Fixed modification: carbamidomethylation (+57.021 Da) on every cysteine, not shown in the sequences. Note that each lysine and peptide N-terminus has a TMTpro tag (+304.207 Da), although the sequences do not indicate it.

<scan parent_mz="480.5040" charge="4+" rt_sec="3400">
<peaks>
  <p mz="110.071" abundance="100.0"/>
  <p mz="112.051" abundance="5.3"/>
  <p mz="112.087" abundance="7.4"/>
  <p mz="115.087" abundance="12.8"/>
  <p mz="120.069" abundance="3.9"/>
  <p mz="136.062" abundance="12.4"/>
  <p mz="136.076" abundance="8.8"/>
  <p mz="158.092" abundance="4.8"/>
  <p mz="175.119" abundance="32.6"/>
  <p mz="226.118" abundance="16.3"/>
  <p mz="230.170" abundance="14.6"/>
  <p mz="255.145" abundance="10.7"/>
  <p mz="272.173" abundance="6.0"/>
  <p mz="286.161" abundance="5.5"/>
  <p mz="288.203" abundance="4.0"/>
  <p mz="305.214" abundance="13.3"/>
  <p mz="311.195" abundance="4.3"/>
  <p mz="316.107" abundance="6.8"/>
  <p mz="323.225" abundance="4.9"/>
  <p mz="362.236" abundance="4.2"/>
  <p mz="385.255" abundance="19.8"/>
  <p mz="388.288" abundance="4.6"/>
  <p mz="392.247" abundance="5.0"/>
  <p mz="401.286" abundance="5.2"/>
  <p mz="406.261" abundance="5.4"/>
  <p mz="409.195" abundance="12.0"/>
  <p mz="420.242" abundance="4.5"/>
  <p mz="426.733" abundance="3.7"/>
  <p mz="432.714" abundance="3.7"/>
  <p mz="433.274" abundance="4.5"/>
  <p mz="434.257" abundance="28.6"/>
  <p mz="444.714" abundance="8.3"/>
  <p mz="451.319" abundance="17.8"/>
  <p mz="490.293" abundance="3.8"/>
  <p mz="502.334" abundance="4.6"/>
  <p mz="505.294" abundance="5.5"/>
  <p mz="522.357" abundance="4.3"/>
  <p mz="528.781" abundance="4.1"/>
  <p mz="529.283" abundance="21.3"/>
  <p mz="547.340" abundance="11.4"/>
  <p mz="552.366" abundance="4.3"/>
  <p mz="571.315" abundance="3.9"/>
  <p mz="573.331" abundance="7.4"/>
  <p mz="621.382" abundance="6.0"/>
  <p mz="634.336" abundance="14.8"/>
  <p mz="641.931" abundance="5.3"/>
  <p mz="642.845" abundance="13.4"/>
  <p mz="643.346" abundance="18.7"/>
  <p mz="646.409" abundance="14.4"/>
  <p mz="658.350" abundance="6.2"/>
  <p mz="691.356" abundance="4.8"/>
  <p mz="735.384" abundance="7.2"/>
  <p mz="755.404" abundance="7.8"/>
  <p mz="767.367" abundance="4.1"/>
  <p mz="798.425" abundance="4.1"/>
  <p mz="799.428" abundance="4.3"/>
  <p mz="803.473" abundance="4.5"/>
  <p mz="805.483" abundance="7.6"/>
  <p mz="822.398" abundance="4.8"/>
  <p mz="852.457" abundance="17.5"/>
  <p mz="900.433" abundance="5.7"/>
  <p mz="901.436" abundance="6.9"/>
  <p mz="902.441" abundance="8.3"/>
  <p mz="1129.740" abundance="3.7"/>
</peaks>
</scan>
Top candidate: EHMDAINHDTK
Posterior probability: 98%
Runners-up: none
Modifications: only the fixed ones
Chemical formula: C69[13C]14H133N19[15N]4O26S
Calculated mass: 1917.9864 Da
Precursor mass error: +0.3 ppm
Intensity explained: 31%
Bond coverage: 6 of 10
Measured neutral mass: 1917.987 Da
Peak annotations: 110.071: imm H | 286.161: b2²⁺ | 305.214: cleaved tag | 406.261: a1 | 409.195: b4²⁺ | 434.257: b1 | 444.714: b5²⁺ | 451.319: y1 | 552.366: y2 | 571.315: b2
Another precursor seems to contribute: ERPPGTDIPR (3+), giving 175.119: y1 | 272.173: y2 | 385.255: y3 | 658.350: y6 | 755.404: y7 | 852.457: y8

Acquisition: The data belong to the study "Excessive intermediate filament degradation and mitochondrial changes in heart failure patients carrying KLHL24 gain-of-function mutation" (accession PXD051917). The sample was sourced from Homo sapiens. Digested with trypsin. Setup: Orbitrap Exploris 480, HCD.